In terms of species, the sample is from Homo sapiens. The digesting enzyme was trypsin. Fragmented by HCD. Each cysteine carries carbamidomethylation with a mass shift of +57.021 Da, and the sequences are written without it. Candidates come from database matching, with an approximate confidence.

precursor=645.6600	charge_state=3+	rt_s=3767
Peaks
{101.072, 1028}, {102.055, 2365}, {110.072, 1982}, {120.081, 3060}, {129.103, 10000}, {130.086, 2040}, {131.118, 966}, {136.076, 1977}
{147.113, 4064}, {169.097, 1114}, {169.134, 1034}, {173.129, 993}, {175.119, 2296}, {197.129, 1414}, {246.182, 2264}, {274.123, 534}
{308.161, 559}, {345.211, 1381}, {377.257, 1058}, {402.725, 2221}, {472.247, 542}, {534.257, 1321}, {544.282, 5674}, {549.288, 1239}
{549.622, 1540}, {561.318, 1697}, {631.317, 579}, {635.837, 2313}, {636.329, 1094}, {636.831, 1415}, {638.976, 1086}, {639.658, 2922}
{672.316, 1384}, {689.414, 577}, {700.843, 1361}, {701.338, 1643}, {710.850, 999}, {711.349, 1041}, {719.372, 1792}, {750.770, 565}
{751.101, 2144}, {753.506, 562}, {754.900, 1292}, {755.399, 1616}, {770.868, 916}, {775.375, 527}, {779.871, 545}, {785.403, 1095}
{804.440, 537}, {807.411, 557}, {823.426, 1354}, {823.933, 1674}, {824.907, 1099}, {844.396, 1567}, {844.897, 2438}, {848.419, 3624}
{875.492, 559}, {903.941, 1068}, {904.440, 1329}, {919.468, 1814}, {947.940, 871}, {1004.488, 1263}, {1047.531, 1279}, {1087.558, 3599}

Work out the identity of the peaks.
m/z 102.055: imm(E)
m/z 120.081: imm(F)
m/z 169.097: b2-NH3
m/z 175.119: y1
m/z 345.211: y5^2
m/z 402.725: y6^2
m/z 544.282: y9^2
m/z 561.318: y4
m/z 639.658: p-H2O^3
m/z 689.414: y5
m/z 710.850: y12^2
m/z 711.349: y12^2 isotope
m/z 719.372: b7
m/z 775.375: y13^2
m/z 804.440: y6
m/z 824.907: y14^2
m/z 848.419: b8
m/z 903.941: y16^2
m/z 904.440: y16^2 isotope
m/z 919.468: y7
m/z 1087.558: y9

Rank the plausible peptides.
#1 KGTVEGFEPADN[+0.9840]KCLLR (99%)

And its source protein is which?
Signal recognition particle 14 kDa protein (SRP14, P37108), residues 43 to 59.